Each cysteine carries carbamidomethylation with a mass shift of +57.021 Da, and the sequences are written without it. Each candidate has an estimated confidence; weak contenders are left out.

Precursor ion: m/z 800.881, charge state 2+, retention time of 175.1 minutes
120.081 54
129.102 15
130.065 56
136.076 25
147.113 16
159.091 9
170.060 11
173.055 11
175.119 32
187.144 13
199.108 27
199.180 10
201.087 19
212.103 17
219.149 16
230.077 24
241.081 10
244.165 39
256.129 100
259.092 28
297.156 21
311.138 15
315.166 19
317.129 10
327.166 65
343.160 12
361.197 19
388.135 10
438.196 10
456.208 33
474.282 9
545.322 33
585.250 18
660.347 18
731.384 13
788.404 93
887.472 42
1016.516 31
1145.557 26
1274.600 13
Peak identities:
175.119,y1 +R
361.197,y2 +W
474.282,y3 +L
545.322,y4 +A
660.347,y5 +D
731.384,y6 +A
788.404,y7 +G
887.472,y8 +V
1016.516,y9 +E
1145.557,y10 +E
1274.600,y11 +E
199.108,b2 +[Formyl]-LG
256.129,b3 +G
327.166,b4 +A
456.208,b5 +E
585.250,b6 +E
438.196,b5-H2O
201.087,internal-AE
241.081,internal-EE-H2O
259.092,internal-EE
343.160,internal-VGAD
388.135,internal-EEE
159.091,imm(W)
First choice: [Formyl]-LGGAEEEVGADALWR 0.90
Modified residues: formylation on the N-terminus
Formula: C69H105N19O25
Cleavages seen: 13 of 14
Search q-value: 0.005
Species: Taeniopygia guttata
Neutral mass: 1599.747 Da
Order not shown by the fragments: L1-G2

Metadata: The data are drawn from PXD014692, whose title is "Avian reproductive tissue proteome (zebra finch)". In terms of species, the sample is from Taeniopygia guttata. Conditions of this sample: run type: fraction series; extract: RIPA buffer protein extract, SDS-PAGE in-gel tryptic digest. Enzyme used for proteolysis: trypsin. Fragmentation by HCD; spectra measured on Q Exactive.